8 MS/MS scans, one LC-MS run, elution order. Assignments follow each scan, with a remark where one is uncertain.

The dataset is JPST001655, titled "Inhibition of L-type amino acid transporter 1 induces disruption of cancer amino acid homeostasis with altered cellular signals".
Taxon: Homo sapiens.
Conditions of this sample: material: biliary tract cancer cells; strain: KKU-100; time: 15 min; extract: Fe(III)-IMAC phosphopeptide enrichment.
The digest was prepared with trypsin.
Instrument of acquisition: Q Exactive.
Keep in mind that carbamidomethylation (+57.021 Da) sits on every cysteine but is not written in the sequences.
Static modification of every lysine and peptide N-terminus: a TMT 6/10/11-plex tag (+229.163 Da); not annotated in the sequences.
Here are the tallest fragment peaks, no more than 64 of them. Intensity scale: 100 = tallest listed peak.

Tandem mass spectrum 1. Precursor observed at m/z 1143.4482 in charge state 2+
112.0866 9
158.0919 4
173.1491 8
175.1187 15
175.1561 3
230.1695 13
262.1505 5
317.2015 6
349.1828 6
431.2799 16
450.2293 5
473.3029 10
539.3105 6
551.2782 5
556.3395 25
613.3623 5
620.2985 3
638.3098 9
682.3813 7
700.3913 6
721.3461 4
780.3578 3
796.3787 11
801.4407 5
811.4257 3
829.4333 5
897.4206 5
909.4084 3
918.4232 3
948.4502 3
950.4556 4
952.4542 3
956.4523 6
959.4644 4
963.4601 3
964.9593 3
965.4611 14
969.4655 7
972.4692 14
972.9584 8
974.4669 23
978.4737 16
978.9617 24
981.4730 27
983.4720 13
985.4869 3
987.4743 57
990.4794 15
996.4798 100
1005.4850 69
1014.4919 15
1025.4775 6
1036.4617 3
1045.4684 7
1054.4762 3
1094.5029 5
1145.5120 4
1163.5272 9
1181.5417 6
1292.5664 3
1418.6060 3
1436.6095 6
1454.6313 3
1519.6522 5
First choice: SRT(ph)GSES(ph)S(ph)QTGTSTTSSR, weak, 50% / SRT(ph)GS(ph)ESS(ph)QTGTSTTSSR, very weak, 30%
Matched peaks (best match):
112.0866 9 imm. R-NH3
158.0919 4 y1-NH3
173.1491 8 unassigned
175.1187 15 y1
175.1561 3 unassigned
230.1695 13 intact tag
262.1505 5 y2
317.2015 6 b1
349.1828 6 y3
431.2799 16 unassigned
450.2293 5 y4
473.3029 10 b2
539.3105 6 unassigned
551.2782 5 y5
556.3395 25 b3-H3PO4
613.3623 5 b4-H3PO4
620.2985 3 y6-H2O
638.3098 9 y6
682.3813 7 unassigned
700.3913 6 b5-H3PO4
721.3461 4 y7-H2O
780.3578 3 b5-H2O
796.3787 11 y8
801.4407 5 unassigned
811.4257 3 unassigned
829.4333 5 b6-H3PO4
897.4206 5 y9
909.4084 3 b6-H2O
918.4232 3 unassigned
948.4502 3 unassigned
950.4556 4 unassigned
952.4542 3 unassigned
956.4523 6 unassigned
959.4644 4 unassigned
963.4601 3 unassigned
964.9593 3 unassigned
965.4611 14 unassigned
969.4655 7 unassigned
972.4692 14 unassigned
972.9584 8 unassigned
974.4669 23 unassigned
978.4737 16 unassigned
978.9617 24 unassigned
981.4730 27 unassigned
983.4720 13 unassigned
985.4869 3 unassigned
987.4743 57 unassigned
990.4794 15 unassigned
996.4798 100 unassigned
1005.4850 69 unassigned
1014.4919 15 unassigned
1025.4775 6 y10
1036.4617 3 unassigned
1045.4684 7 unassigned
1054.4762 3 unassigned
1094.5029 5 y11-H3PO4
1145.5120 4 unassigned
1163.5272 9 unassigned
1181.5417 6 unassigned
1292.5664 3 unassigned
1418.6060 3 unassigned
1436.6095 6 unassigned
1454.6313 3 unassigned
1519.6522 5 unassigned

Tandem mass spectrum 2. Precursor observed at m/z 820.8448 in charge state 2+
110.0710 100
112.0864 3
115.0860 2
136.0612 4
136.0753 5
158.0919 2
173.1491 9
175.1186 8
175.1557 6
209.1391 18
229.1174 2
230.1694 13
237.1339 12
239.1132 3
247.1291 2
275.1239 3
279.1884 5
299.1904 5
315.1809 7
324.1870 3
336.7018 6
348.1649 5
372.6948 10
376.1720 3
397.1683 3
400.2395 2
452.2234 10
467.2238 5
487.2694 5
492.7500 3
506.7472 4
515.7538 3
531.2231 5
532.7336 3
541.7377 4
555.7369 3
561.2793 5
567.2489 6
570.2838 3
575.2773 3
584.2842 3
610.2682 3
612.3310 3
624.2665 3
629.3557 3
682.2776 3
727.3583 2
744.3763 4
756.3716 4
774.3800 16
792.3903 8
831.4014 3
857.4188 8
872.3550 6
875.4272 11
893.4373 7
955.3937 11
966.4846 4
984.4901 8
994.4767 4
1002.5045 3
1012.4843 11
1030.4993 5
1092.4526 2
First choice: S(ph)TSATDTHHVEM(ox), weak, 60%
Matched peaks:
110.0710 100 imm. H
112.0864 3 unassigned
115.0860 2 unassigned
136.0612 4 unassigned
136.0753 5 unassigned
158.0919 2 unassigned
173.1491 9 unassigned
175.1186 8 unassigned
175.1557 6 unassigned
209.1391 18 internal-HV-CO
229.1174 2 internal-VE
230.1694 13 intact tag
237.1339 12 internal-HV
239.1132 3 internal-TH
247.1291 2 internal-HH-CO
275.1239 3 internal-HH
279.1884 5 unassigned
299.1904 5 unassigned
315.1809 7 unassigned
324.1870 3 unassigned
336.7018 6 unassigned
348.1649 5 unassigned
372.6948 10 unassigned
376.1720 3 internal-THH
397.1683 3 b1
400.2395 2 b2-H3PO4
452.2234 10 unassigned
467.2238 5 y4-CH4SO
487.2694 5 b3-H3PO4
492.7500 3 unassigned
506.7472 4 b8-H3PO4++
515.7538 3 unassigned
531.2231 5 y4
532.7336 3 unassigned
541.7377 4 unassigned
555.7369 3 b8++
561.2793 5 unassigned
567.2489 6 unassigned
570.2838 3 unassigned
575.2773 3 b9-H3PO4++
584.2842 3 unassigned
610.2682 3 unassigned
612.3310 3 unassigned
624.2665 3 b9++
629.3557 3 unassigned
682.2776 3 unassigned
727.3583 2 unassigned
744.3763 4 unassigned
756.3716 4 unassigned
774.3800 16 b6-H3PO4
792.3903 8 unassigned
831.4014 3 unassigned
857.4188 8 unassigned
872.3550 6 b6
875.4272 11 b7-H3PO4
893.4373 7 unassigned
955.3937 11 b7-H2O
966.4846 4 unassigned
984.4901 8 unassigned
994.4767 4 unassigned
1002.5045 3 unassigned
1012.4843 11 b8-H3PO4
1030.4993 5 unassigned
1092.4526 2 b8-H2O

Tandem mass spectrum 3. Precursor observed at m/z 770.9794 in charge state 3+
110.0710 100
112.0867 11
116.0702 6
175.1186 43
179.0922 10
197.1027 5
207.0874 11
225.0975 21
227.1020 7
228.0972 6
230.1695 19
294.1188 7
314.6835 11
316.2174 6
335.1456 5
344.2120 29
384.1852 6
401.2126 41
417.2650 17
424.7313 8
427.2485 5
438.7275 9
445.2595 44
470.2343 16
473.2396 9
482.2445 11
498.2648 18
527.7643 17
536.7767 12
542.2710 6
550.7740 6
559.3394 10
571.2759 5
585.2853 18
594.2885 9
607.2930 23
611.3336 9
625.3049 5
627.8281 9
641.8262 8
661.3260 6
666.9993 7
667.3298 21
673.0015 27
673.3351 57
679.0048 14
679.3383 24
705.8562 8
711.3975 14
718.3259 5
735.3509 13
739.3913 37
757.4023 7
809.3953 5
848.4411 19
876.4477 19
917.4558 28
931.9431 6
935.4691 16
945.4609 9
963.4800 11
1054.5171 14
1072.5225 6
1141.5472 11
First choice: NTPS(ph)QHS(ph)HSIQHS(ph)PER, very weak, 35% / NTPS(ph)QHSHS(ph)IQHS(ph)PER, very weak, 35% / NTPSQHS(ph)HS(ph)IQHS(ph)PER, very weak, 25%
Matched peaks (best match):
110.0710 100 imm. H
112.0867 11 imm. R-NH3
116.0702 6 unassigned
175.1186 43 y1
179.0922 10 unassigned
197.1027 5 internal-HS-CO
207.0874 11 internal-HS-H2O
225.0975 21 internal-HS
227.1020 7 internal-PE
228.0972 6 unassigned
230.1695 19 intact tag
294.1188 7 unassigned
314.6835 11 unassigned
316.2174 6 a1
335.1456 5 unassigned
344.2120 29 b1
384.1852 6 y3-NH3
401.2126 41 y3
417.2650 17 a2
424.7313 8 unassigned
427.2485 5 b2-H2O
438.7275 9 b6-H3PO4++
445.2595 44 b2
470.2343 16 y4-H3PO4
473.2396 9 unassigned
482.2445 11 unassigned
498.2648 18 unassigned
527.7643 17 unassigned
536.7767 12 y9-H3PO4++
542.2710 6 unassigned
550.7740 6 unassigned
559.3394 10 unassigned
571.2759 5 unassigned
585.2853 18 unassigned
594.2885 9 unassigned
607.2930 23 y5-H3PO4
611.3336 9 b4-H3PO4
625.3049 5 unassigned
627.8281 9 unassigned
641.8262 8 unassigned
661.3260 6 unassigned
666.9993 7 unassigned
667.3298 21 unassigned
673.0015 27 unassigned
673.3351 57 unassigned
679.0048 14 unassigned
679.3383 24 unassigned
705.8562 8 unassigned
711.3975 14 unassigned
718.3259 5 unassigned
735.3509 13 y6-H3PO4
739.3913 37 b5-H3PO4
757.4023 7 unassigned
809.3953 5 unassigned
848.4411 19 y7-H3PO4
876.4477 19 b6-H3PO4
917.4558 28 unassigned
931.9431 6 unassigned
935.4691 16 y8-H3PO4
945.4609 9 unassigned
963.4800 11 unassigned
1054.5171 14 unassigned
1072.5225 6 y9-H3PO4
1141.5472 11 unassigned

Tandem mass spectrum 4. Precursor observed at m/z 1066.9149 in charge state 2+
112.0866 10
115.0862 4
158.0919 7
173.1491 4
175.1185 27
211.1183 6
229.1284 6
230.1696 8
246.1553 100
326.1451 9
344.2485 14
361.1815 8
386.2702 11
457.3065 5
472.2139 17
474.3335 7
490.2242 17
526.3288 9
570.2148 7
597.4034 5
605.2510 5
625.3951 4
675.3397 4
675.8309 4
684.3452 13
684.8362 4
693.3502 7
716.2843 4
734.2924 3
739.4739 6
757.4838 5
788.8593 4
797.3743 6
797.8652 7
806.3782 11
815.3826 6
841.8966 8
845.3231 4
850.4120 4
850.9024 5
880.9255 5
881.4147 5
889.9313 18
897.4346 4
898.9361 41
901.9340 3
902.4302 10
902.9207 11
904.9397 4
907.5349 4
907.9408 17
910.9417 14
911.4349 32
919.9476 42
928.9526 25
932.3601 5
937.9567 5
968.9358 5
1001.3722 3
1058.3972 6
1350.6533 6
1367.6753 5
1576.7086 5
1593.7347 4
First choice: RAS(ph)VRGS(ph)S(ph)EEDEDAR, strong, 95%
Mods: phosphorylation on S3, phosphorylation on S7 and phosphorylation on S8
Formula: C71[13C]4H129N25[15N]O40P3
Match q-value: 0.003
Order taken from the database: S3-E9
Matched peaks:
112.0866 10 imm. R-NH3
115.0862 4 unassigned
158.0919 7 y1-NH3
173.1491 4 unassigned
175.1185 27 y1
211.1183 6 unassigned
229.1284 6 y2-NH3
230.1696 8 intact tag
246.1553 100 y2
326.1451 9 unassigned
344.2485 14 unassigned
361.1815 8 y3
386.2702 11 b1
457.3065 5 b2
472.2139 17 y4-H2O
474.3335 7 unassigned
490.2242 17 y4
526.3288 9 b3-H3PO4
570.2148 7 unassigned
597.4034 5 unassigned
605.2510 5 y5
625.3951 4 b4-H3PO4
675.3397 4 unassigned
675.8309 4 unassigned
684.3452 13 unassigned
684.8362 4 unassigned
693.3502 7 unassigned
716.2843 4 y6-H2O
734.2924 3 y6
739.4739 6 unassigned
757.4838 5 unassigned
788.8593 4 unassigned
797.3743 6 unassigned
797.8652 7 unassigned
806.3782 11 unassigned
815.3826 6 unassigned
841.8966 8 unassigned
845.3231 4 y7-H2O
850.4120 4 unassigned
850.9024 5 unassigned
880.9255 5 unassigned
881.4147 5 unassigned
889.9313 18 unassigned
897.4346 4 unassigned
898.9361 41 unassigned
901.9340 3 unassigned
902.4302 10 unassigned
902.9207 11 unassigned
904.9397 4 unassigned
907.5349 4 unassigned
907.9408 17 unassigned
910.9417 14 unassigned
911.4349 32 unassigned
919.9476 42 unassigned
928.9526 25 unassigned
932.3601 5 y8-H3PO4
937.9567 5 unassigned
968.9358 5 unassigned
1001.3722 3 unassigned
1058.3972 6 parent-NH3++
1350.6533 6 unassigned
1367.6753 5 unassigned
1576.7086 5 unassigned
1593.7347 4 unassigned

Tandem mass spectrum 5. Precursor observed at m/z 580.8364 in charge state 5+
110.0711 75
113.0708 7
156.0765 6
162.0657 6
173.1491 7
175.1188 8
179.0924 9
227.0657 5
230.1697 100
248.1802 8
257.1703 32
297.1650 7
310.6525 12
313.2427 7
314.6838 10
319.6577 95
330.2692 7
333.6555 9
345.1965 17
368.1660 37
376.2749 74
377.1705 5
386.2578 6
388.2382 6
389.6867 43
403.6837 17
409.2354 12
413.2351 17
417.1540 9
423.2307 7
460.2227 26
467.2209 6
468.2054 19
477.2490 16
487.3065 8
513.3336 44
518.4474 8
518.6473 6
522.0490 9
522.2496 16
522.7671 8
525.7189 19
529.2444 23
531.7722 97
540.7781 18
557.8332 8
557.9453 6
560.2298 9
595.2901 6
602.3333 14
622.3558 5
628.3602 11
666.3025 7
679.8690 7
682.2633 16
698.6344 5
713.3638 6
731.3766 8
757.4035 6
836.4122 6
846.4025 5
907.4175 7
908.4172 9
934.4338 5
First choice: DDS(ph)HS(ph)AEDS(ph)EDEKEDHK, very strong, 98%
Mods: phosphorylation on S3, phosphorylation on S5 and phosphorylation on S9
Formula: C100[13C]12H176N26[15N]3O54P3
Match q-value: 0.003
Order taken from the database: S3-E10
Matched peaks:
110.0711 75 imm. H
113.0708 7 unassigned
156.0765 6 unassigned
162.0657 6 unassigned
173.1491 7 unassigned
175.1188 8 unassigned
179.0924 9 unassigned
227.0657 5 unassigned
230.1697 100 intact tag
248.1802 8 unassigned
257.1703 32 y2++
297.1650 7 unassigned
310.6525 12 unassigned
313.2427 7 unassigned
314.6838 10 y3++
319.6577 95 unassigned
330.2692 7 unassigned
333.6555 9 b4-H3PO4++
345.1965 17 b1
368.1660 37 unassigned
376.2749 74 y1
377.1705 5 unassigned
386.2578 6 unassigned
388.2382 6 unassigned
389.6867 43 unassigned
403.6837 17 unassigned
409.2354 12 unassigned
413.2351 17 unassigned
417.1540 9 b5-H3PO4++
423.2307 7 unassigned
460.2227 26 b2
467.2209 6 unassigned
468.2054 19 unassigned
477.2490 16 unassigned
487.3065 8 unassigned
513.3336 44 y2
518.4474 8 unassigned
518.6473 6 unassigned
522.0490 9 unassigned
522.2496 16 unassigned
522.7671 8 unassigned
525.7189 19 unassigned
529.2444 23 b3-H3PO4
531.7722 97 unassigned
540.7781 18 unassigned
557.8332 8 y5++
557.9453 6 unassigned
560.2298 9 unassigned
595.2901 6 unassigned
602.3333 14 internal-DEK
622.3558 5 y6++
628.3602 11 y3
666.3025 7 b4-H3PO4
679.8690 7 y7++
682.2633 16 unassigned
698.6344 5 unassigned
713.3638 6 unassigned
731.3766 8 internal-EDEK
757.4035 6 y4
836.4122 6 y10-H3PO4++
846.4025 5 unassigned
907.4175 7 unassigned
908.4172 9 unassigned
934.4338 5 unassigned

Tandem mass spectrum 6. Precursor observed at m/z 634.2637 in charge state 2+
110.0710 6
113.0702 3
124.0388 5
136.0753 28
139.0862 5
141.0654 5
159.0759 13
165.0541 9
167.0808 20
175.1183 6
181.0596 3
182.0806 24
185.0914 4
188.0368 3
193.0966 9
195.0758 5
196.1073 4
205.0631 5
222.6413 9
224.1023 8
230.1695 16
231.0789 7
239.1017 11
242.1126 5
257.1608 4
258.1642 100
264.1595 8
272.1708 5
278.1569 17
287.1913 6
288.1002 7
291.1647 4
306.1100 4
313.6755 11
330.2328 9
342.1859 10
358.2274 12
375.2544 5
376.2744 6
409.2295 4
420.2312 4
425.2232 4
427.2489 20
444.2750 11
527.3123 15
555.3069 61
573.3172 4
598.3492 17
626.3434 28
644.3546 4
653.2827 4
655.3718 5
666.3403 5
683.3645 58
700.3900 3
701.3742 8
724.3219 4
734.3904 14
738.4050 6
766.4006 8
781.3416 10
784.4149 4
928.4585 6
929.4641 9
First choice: GAS(ph)QAGM(ox)TGY, very strong, 99%
Mods: phosphorylation on S3 and oxidation on M7
Formula: C46[13C]4H80N12[15N]O21PS
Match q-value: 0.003
Peptide ends: one end was not made by the enzyme
Order taken from the database: S3-Q4, M7-T8
Matched peaks:
110.0710 6 unassigned
113.0702 3 unassigned
124.0388 5 unassigned
136.0753 28 imm. Y
139.0862 5 unassigned
141.0654 5 unassigned
159.0759 13 unassigned
165.0541 9 unassigned
167.0808 20 unassigned
175.1183 6 unassigned
181.0596 3 unassigned
182.0806 24 y1
185.0914 4 unassigned
188.0368 3 unassigned
193.0966 9 unassigned
195.0758 5 unassigned
196.1073 4 unassigned
205.0631 5 unassigned
222.6413 9 unassigned
224.1023 8 unassigned
230.1695 16 intact tag
231.0789 7 unassigned
239.1017 11 y2
242.1126 5 unassigned
257.1608 4 unassigned
258.1642 100 unassigned
264.1595 8 unassigned
272.1708 5 unassigned
278.1569 17 unassigned
287.1913 6 b1
288.1002 7 internal-GM(ox)T-H2O
291.1647 4 unassigned
306.1100 4 internal-GM(ox)T
313.6755 11 unassigned
330.2328 9 a2
342.1859 10 unassigned
358.2274 12 b2
375.2544 5 unassigned
376.2744 6 unassigned
409.2295 4 unassigned
420.2312 4 unassigned
425.2232 4 unassigned
427.2489 20 b3-H3PO4
444.2750 11 unassigned
527.3123 15 unassigned
555.3069 61 b4-H3PO4
573.3172 4 unassigned
598.3492 17 unassigned
626.3434 28 b5-H3PO4
644.3546 4 unassigned
653.2827 4 b4
655.3718 5 unassigned
666.3403 5 unassigned
683.3645 58 b6-H3PO4
700.3900 3 unassigned
701.3742 8 unassigned
724.3219 4 b5
734.3904 14 unassigned
738.4050 6 unassigned
766.4006 8 unassigned
781.3416 10 b6
784.4149 4 unassigned
928.4585 6 unassigned
929.4641 9 unassigned

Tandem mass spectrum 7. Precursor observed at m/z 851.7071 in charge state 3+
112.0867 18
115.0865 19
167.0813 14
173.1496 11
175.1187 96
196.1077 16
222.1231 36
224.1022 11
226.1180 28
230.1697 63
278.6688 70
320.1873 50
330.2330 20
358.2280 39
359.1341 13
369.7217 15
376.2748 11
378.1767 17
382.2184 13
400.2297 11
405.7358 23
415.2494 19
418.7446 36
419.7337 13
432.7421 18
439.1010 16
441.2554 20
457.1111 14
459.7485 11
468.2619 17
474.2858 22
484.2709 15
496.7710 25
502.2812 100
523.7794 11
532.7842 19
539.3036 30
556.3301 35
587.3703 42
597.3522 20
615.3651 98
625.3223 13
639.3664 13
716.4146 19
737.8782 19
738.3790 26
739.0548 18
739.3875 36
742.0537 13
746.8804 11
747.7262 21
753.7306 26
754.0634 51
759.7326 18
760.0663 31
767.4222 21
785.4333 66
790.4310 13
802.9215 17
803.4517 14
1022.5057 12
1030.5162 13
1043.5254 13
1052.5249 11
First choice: QGSITS(ph)PQANEQS(ph)VT(ph)PQRR, moderate, 75%
Matched peaks:
112.0867 18 imm. R-NH3
115.0865 19 unassigned
167.0813 14 unassigned
173.1496 11 unassigned
175.1187 96 y1
196.1077 16 unassigned
222.1231 36 unassigned
224.1022 11 unassigned
226.1180 28 internal-PQ
230.1697 63 intact tag
278.6688 70 y4++
320.1873 50 y5-H3PO4++
330.2330 20 a1
358.2280 39 b1
359.1341 13 unassigned
369.7217 15 y6-H3PO4++
376.2748 11 unassigned
378.1767 17 unassigned
382.2184 13 internal-PQR
400.2297 11 unassigned
405.7358 23 unassigned
415.2494 19 b2
418.7446 36 unassigned
419.7337 13 unassigned
432.7421 18 unassigned
439.1010 16 unassigned
441.2554 20 unassigned
457.1111 14 unassigned
459.7485 11 unassigned
468.2619 17 unassigned
474.2858 22 a3
484.2709 15 b3-H2O
496.7710 25 unassigned
502.2812 100 b3
523.7794 11 unassigned
532.7842 19 unassigned
539.3036 30 y4-NH3
556.3301 35 y4
587.3703 42 a4
597.3522 20 b4-H2O
615.3651 98 b4
625.3223 13 unassigned
639.3664 13 y5-H3PO4
716.4146 19 b5
737.8782 19 unassigned
738.3790 26 unassigned
739.0548 18 unassigned
739.3875 36 unassigned
742.0537 13 unassigned
746.8804 11 unassigned
747.7262 21 unassigned
753.7306 26 unassigned
754.0634 51 unassigned
759.7326 18 unassigned
760.0663 31 unassigned
767.4222 21 unassigned
785.4333 66 b6-H3PO4
790.4310 13 unassigned
802.9215 17 unassigned
803.4517 14 unassigned
1022.5057 12 unassigned
1030.5162 13 unassigned
1043.5254 13 unassigned
1052.5249 11 unassigned

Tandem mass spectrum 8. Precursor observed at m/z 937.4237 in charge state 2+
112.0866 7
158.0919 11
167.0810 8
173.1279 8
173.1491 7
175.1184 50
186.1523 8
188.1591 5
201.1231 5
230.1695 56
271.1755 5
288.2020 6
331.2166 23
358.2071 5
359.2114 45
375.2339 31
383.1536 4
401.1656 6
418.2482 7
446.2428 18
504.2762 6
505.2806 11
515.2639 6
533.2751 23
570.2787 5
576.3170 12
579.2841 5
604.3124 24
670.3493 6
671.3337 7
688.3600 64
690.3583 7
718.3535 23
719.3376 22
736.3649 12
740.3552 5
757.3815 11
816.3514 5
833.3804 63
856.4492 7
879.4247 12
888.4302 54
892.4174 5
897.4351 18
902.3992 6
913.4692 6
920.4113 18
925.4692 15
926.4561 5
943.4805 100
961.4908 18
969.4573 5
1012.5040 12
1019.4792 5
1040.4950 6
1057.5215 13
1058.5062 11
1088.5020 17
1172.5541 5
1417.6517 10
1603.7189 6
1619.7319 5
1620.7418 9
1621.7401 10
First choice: ESSANN(deam)S(ph)VSPSESLR, strong, 85%
Mods: deamidation on N6 and phosphorylation on S7
Formula: C69[13C]4H122N20[15N]O34P
Order taken from the database: S7-S9, P10-S11
Matched peaks:
112.0866 7 imm. R-NH3
158.0919 11 y1-NH3
167.0810 8 unassigned
173.1279 8 internal-SL-CO
173.1491 7 unassigned
175.1184 50 y1
186.1523 8 unassigned
188.1591 5 unassigned
201.1231 5 internal-SL
230.1695 56 intact tag
271.1755 5 y2-NH3
288.2020 6 y2
331.2166 23 a1
358.2071 5 y3-NH3
359.2114 45 b1
375.2339 31 y3
383.1536 4 unassigned
401.1656 6 internal-SPSE
418.2482 7 a2
446.2428 18 b2
504.2762 6 y4
505.2806 11 a3
515.2639 6 b3-H2O
533.2751 23 b3
570.2787 5 unassigned
576.3170 12 a4
579.2841 5 unassigned
604.3124 24 b4
670.3493 6 y6-H2O
671.3337 7 y6-NH3
688.3600 64 y6
690.3583 7 a5
718.3535 23 b5
719.3376 22 unassigned
736.3649 12 unassigned
740.3552 5 unassigned
757.3815 11 y7-H2O
816.3514 5 b6-NH3
833.3804 63 b6
856.4492 7 y8-H2O
879.4247 12 unassigned
888.4302 54 parent-H3PO4++
892.4174 5 unassigned
897.4351 18 unassigned
902.3992 6 b7-H3PO4
913.4692 6 unassigned
920.4113 18 unassigned
925.4692 15 unassigned
926.4561 5 unassigned
943.4805 100 y9-H3PO4
961.4908 18 unassigned
969.4573 5 unassigned
1012.5040 12 unassigned
1019.4792 5 unassigned
1040.4950 6 unassigned
1057.5215 13 unassigned
1058.5062 11 y10-H3PO4
1088.5020 17 b9-H3PO4
1172.5541 5 y11-H3PO4
1417.6517 10 y14-H3PO4
1603.7189 6 unassigned
1619.7319 5 unassigned
1620.7418 9 unassigned
1621.7401 10 unassigned